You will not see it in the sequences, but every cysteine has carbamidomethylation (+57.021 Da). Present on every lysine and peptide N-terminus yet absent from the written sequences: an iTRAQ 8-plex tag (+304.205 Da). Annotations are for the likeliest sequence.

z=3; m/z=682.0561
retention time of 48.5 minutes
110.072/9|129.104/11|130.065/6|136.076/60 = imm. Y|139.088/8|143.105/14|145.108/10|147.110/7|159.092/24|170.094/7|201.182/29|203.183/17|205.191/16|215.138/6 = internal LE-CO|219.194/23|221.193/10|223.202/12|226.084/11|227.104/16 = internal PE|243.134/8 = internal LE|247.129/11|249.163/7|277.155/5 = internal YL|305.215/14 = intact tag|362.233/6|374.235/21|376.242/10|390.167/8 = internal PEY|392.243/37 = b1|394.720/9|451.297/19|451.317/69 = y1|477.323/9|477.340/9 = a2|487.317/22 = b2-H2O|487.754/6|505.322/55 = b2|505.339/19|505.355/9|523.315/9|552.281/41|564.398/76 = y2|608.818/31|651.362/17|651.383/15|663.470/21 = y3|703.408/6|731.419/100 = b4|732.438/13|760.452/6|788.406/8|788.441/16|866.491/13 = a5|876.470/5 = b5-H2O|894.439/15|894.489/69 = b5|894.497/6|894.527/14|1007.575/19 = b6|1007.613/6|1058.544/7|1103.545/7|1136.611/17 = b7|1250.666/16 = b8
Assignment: SLPEYLENMVIK (confidence 0.99)
Modified residues: only the fixed ones; Elemental formula: C79[13C]14H154N20[15N]2O26S; Protein match: Death domain-containing protein (THOC1, A0ABI7WM26); Precursor neutral mass: 2043.146 Da; Residues the ladder does not order: P3-E4

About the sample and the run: The origin of the sample is Felis catus. Recorded for this sample: time: 7 days post-infection. The digestion used trypsin. Note that the instrument was TripleTOF 5600.